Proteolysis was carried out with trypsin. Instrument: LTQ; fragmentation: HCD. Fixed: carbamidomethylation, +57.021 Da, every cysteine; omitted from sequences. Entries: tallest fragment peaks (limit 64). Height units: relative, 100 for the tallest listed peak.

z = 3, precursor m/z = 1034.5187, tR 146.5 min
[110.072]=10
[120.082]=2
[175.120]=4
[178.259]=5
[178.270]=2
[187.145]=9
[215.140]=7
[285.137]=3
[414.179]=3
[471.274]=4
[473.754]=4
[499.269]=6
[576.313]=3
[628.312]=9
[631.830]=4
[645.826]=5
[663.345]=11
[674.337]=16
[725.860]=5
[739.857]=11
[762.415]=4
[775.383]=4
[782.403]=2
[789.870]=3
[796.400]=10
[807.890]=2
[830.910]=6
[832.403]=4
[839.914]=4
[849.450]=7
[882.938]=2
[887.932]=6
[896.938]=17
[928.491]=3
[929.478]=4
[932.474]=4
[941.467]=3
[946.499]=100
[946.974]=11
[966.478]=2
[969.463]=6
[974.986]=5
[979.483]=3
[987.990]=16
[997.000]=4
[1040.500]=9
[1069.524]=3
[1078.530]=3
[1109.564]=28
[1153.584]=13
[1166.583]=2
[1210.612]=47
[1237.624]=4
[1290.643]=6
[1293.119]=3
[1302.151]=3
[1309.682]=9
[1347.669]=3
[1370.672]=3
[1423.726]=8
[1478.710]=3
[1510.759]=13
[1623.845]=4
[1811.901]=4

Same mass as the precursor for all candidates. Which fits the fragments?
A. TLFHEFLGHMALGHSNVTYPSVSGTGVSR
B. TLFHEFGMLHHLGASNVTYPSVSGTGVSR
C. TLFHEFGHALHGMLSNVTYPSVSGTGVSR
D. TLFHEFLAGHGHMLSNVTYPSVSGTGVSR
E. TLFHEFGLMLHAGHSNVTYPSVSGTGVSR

C
Matches among the b and y ions: 24 for A, 25 for B, 37 for C, 31 for D and 25 for E.

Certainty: near certain, 99%
Fragment annotation:
y10	946.499
y12	1210.612
y11	1109.564
b16 2+	896.938
b12 2+	674.337
b18-H2O 2+	987.990
b10	1153.584
y15	1510.759
b13 2+	739.857
y7	663.345
b14 2+	796.400
Imm-H	110.072
b5	628.312
b9	1040.500
a2	187.145
y13	1309.682
y14	1423.726
y9	849.450
b2	215.140
b4	499.269
b16-H2O 2+	887.932
b15-H2O 2+	830.910
b8	969.463
b11	1290.643
y19 2+	974.986
b11 2+	645.826
y10 2+	473.754
y8	762.415
y16	1623.845
b15 2+	839.914
b6	775.383
b7	832.403
b18 2+	997.000
y18	1811.901
y10-NH3	929.478
y24 2+	1237.624
a4	471.274
y1	175.120
y6	576.313
b19-H2O 2+	1069.524
b19 2+	1078.530
internal FH	285.137
internal FHE	414.179
y10-H2O	928.491
b13	1478.710
a8	941.467
b12	1347.669
y25 2+	1302.151
y26 2+	1370.672
Imm-F	120.082
y19-NH3 2+	966.478